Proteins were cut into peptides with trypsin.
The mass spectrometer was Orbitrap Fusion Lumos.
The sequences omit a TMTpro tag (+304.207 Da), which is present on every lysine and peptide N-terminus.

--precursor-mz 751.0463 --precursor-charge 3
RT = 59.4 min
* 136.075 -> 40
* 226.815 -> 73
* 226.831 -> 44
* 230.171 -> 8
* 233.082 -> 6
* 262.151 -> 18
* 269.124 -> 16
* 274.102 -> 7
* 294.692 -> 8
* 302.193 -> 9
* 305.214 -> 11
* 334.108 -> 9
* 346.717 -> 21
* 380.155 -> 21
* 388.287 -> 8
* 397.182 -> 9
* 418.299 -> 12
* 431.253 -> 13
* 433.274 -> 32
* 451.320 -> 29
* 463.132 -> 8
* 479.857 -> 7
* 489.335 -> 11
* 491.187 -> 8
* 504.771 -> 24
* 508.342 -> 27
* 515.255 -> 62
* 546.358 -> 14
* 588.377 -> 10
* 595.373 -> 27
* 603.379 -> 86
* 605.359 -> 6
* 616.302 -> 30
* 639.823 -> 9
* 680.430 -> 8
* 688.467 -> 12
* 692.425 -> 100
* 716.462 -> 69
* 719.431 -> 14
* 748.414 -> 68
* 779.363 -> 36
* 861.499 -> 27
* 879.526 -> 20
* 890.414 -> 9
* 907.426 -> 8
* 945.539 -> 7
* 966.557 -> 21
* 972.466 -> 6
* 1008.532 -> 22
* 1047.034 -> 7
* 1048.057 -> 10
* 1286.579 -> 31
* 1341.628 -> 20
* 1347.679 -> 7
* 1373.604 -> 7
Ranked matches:
* IAGSDIM[Oxidation]MSDAM[Oxidation]PSGK (85%)
* IAGSDIM[Oxidation]M[Oxidation]SDAMPSGK (15%)
Too few site-determining ions to place the modification firmly.
Formula: C81[13C]14H161N19[15N]4O32S3
Intensity explained: 33%
Bond coverage: 11 of 15
Stretches of unproven order: S4-D5, M8-D10, A11-M12
Interpreted peaks for the first candidate: {"274.102": "internal SDA", "305.214": "tag ion", "334.108": "internal MSD", "346.717": "y(4)^2", "418.299": "b(1)", "451.320": "y(1)", "489.335": "b(2)", "508.342": "y(2)", "546.358": "b(3)", "595.373": "y(3)", "692.425": "y(4)", "748.414": "b(5)", "861.499": "b(6)", "1008.532": "b(7)", "1341.628": "b(10)", "1373.604": "y(10)-NH3"}